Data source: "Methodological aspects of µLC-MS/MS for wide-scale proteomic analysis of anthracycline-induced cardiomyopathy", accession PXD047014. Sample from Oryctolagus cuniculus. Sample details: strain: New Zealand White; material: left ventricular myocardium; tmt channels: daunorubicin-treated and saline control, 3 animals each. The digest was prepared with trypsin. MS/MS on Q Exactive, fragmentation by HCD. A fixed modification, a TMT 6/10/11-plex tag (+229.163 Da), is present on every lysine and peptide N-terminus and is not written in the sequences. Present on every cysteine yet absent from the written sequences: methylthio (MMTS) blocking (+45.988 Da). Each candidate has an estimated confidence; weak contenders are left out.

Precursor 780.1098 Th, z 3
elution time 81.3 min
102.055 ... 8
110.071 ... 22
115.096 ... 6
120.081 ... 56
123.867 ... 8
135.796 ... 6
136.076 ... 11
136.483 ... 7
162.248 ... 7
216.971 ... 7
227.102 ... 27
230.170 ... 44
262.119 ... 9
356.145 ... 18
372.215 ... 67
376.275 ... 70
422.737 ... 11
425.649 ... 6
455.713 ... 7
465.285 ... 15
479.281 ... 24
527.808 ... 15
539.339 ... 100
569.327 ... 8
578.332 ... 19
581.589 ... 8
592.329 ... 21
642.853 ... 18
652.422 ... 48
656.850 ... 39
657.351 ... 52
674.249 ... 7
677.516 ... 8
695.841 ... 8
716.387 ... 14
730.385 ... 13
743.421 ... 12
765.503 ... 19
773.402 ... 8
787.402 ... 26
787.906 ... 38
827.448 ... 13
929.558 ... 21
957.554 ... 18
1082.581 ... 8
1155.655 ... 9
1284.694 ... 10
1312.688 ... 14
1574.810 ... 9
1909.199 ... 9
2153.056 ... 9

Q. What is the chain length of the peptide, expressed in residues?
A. 15 amino acid residues.

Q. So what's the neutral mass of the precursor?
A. Neutral mass = 3 × (m/z − 1.00728) = 2337.308 Da.

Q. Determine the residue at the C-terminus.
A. Lysine, written K.

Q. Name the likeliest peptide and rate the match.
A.
1. LREDTLPEEFNLLYK	0.99

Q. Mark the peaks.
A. 376.275: y1, 539.339: y2, 652.422: y3, 765.503: y4, 1155.655: y7, 578.332: y7++, 1284.694: y8, 642.853: y8++, 743.421: b4, 372.215: b4++, 422.737: b5++, 957.554: b6, 479.281: b6++, 527.808: b7++, 592.329: b8++, 1312.688: b9, 656.850: b9++, 730.385: b10++, 787.402: b11++, 569.327: y7-H2O++, 827.448: b5-NH3, 929.558: a6, 227.102: int PE, 262.119: int FN, 356.145: int PEE, 102.055: immonium E, 120.081: immonium F, 136.076: immonium Y, 230.170: tag ion, 657.351: b9++ M+1, 787.906: b11++ M+1